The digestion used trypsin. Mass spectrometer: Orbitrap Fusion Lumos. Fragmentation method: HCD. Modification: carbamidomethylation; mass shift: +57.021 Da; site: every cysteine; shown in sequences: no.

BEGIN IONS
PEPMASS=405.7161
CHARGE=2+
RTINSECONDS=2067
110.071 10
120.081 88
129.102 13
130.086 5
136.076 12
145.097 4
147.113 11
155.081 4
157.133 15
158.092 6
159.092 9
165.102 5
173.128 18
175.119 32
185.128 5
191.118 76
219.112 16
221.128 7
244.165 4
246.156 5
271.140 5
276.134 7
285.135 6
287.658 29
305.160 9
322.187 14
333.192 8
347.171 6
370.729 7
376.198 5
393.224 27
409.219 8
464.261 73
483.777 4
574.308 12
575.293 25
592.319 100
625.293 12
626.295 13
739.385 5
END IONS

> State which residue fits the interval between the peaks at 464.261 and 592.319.
The peaks are 128.058 apart, matching glutamine (Q) with residue mass 128.059.

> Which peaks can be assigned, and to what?
y5 592.319
imm(F) 120.081
a2 191.118
y4 464.261
y1 175.119
y3 393.224
y5-NH3 575.293
b2 219.112
y2 322.187
y2-NH3 305.160
internal-FQ 276.134
y1-NH3 158.092
b3 347.171
y3-NH3 376.198
y6 739.385
internal-QAA 271.140

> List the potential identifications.
  AFQAAFR [99%]

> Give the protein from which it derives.
Condensin complex subunit 1 (NCAPD2, Q15021), residues 43 to 49.

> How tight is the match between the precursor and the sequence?
A theoretical m/z of 405.7165 puts the error at -1.0 ppm.

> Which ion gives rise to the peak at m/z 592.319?
The identity of the m/z 592.319 peak is y5: the last 5 residues (QAAFR), charge 1+.

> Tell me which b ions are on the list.
b2 and b3.